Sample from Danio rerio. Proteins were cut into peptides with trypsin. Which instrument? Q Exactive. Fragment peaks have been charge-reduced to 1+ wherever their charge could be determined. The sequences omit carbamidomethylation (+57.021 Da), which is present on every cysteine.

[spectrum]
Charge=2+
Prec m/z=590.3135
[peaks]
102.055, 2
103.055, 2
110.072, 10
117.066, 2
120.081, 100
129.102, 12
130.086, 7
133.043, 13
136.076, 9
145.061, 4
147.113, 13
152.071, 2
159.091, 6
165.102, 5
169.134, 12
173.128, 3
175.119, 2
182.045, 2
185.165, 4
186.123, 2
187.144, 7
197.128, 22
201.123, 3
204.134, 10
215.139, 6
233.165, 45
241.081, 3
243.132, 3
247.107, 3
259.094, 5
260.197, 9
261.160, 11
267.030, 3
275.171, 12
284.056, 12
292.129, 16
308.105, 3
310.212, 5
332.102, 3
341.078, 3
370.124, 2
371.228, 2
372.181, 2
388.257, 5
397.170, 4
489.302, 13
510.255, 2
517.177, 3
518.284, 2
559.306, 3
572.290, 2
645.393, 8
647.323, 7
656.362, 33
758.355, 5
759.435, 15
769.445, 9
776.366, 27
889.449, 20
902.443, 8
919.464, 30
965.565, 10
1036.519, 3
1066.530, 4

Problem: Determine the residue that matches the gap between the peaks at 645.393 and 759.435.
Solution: Gap: 114.042 | Match: asparagine (N) | Residue mass: 114.043

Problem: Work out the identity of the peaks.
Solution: 120.081 = imm. F | 233.165 = a2 | 919.464 = y9 | 197.128 = int TL-H2O | 759.435 = y8 | 489.302 = y5 | 147.113 = y1 | 133.043 = imm. C(cam) | 129.102 = y1-H2O | 275.171 = y3 | 261.160 = b2 | 204.134 = y2 | 902.443 = y9-NH3 | 645.393 = y7 | 130.086 = y1-NH3 | 187.144 = int TL-CO | 215.139 = int TL | 388.257 = y4 | 1066.530 = y10 | 173.128 = int VT-CO | 308.105 = int FC | 332.102 = int CNG | 201.123 = int VT | 186.123 = y2-H2O | 371.228 = y4-NH3

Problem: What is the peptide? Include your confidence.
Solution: LFCNGVTLAGK
Probability: 99%

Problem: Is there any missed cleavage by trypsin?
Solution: Missed sites: 0.